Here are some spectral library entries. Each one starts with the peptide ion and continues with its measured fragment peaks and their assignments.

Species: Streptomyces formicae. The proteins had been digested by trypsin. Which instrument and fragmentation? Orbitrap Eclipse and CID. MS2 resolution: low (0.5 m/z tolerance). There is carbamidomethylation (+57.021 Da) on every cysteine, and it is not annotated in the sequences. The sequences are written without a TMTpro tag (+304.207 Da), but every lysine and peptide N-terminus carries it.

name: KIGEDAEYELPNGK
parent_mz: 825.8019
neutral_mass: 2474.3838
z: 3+
peak_mz  rel. int.  Ion
360.18  3.1  y4++
451.33  1.4  y1+
508.37  4.2  y2+
518.92  3.3  b4++
576.36  25.4  b5++
576.96  7.6
611.98  6.5  b6++
622.43  4.9  y3+
676.52  29.0  b7++
701.47  2.2  y4-H2O+
702.40  4.0  y4-NH3+
718.46  4.1
719.45  87.3  y4+
720.47  17.6
737.57  2.0  b1+
743.96  2.3
757.33  1.5
758.10  29.2  b8++
759.46  1.4
776.55  3.3
790.97  2.7
799.48  1.6
802.23  2.1
808.38  8.8
809.02  4.0
813.49  2.0
814.04  1.7
816.75  1.4
832.56  6.6  y5+
833.49  1.5  y5+ isotope
850.59  1.5  b2+
865.05  5.3
865.61  1.7
869.99  2.3
878.40  3.1
879.00  100.0  b10++
879.58  54.3
961.60  4.1  y6+
962.57  1.9  y6+ isotope
984.50  2.2  b12++
1123.60  1.9
1124.43  6.3
1125.58  1.9
1151.10  1.3
1151.63  3.4  b5+
1152.11  2.6
1157.62  2.8
1158.13  8.5
1158.64  6.6
1159.18  3.9
1159.67  8.1
1160.19  9.1
1160.64  13.6
1161.14  10.6
1161.65  2.4
1324.77  6.1  y9+
1325.72  3.2  y9+ isotope
1483.75  1.5
1487.74  2.1
1488.76  2.2
1489.71  1.6
1643.95  2.2  b9+
1757.02  3.9  b10+
1757.99  2.2  b10+ isotope
Confidence: 99%

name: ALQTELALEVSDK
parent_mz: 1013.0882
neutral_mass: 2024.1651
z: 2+
peak_mz  rel. int.  Ion
376.20  19.7  b1+
451.33  60.2  y1+
489.33  24.8  b2+
566.40  17.7  y2+
571.33  10.2
617.27  12.6
617.58  14.8  b3+
653.42  72.0  y3+
718.40  20.7  b4+
752.49  58.4  y4+
803.46  20.6
847.49  57.7  b5+
848.41  11.6  b5+ isotope
881.57  76.5  y5+
894.95  10.0
918.69  11.8
939.54  45.5
940.04  22.2
952.46  82.7
952.82  30.3
953.19  13.6
960.66  84.3  b6+
961.55  10.4  b6+ isotope
977.43  10.7
977.81  10.3
978.22  18.1
980.79  10.4
982.21  18.2
986.99  10.7
991.03  10.0
994.64  91.6  y6+
995.64  20.3  y6+ isotope
1031.59  53.4  b7+
1065.67  84.7  y7+
1066.55  10.1  y7+ isotope
1107.61  15.5
1144.73  71.9  b8+
1145.50  12.5
1160.43  12.3
1178.76  45.0  y8+
1222.57  10.9
1273.75  83.7  b9+
1307.68  31.3  y9+
1372.78  76.6  b10+
1408.77  51.7  y10+
1459.88  24.5  b11+
1536.91  25.7  y11+
1556.93  11.8  b12-H2O+
1574.80  100.0  b12+
1575.80  17.7  b12+ isotope
1592.83  10.0
1649.99  42.9  y12+
1650.90  12.0  y12+ isotope
1793.11  10.4
1795.91  12.9
1863.92  12.3
1864.98  50.3
1865.84  11.7
1866.98  22.4
1868.06  56.0
1868.90  33.1
1869.96  46.9
1870.99  35.8
1871.92  10.4
Confidence: 99%